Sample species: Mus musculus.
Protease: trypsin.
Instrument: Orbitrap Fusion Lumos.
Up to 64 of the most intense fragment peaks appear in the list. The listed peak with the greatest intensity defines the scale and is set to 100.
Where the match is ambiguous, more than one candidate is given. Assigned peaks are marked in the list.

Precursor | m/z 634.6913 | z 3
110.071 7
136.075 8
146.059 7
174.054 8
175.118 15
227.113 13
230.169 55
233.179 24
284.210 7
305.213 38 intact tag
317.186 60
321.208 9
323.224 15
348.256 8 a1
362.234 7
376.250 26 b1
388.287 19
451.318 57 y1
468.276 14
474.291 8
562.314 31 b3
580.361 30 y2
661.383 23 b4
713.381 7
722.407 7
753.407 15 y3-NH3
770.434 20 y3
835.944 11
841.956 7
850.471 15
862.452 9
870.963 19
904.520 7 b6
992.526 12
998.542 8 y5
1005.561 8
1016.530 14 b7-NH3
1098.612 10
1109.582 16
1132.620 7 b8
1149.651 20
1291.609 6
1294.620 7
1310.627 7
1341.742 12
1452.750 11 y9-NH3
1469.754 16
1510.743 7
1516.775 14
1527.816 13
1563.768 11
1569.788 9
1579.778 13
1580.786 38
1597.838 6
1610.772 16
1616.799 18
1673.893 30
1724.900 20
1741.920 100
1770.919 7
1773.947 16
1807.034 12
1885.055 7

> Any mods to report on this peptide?
Yes. Mods: a TMTpro tag on the N-terminus, oxidation to kynurenine on W9 and a TMTpro tag on K11.

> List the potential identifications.
[+304.2071]-AGEVSREVW[+3.9949]EK[+304.2071] (fairly confident)

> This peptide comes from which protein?
Long-chain specific acyl-CoA dehydrogenase, mitochondrial (Acadl, P51174), residues 82 to 92.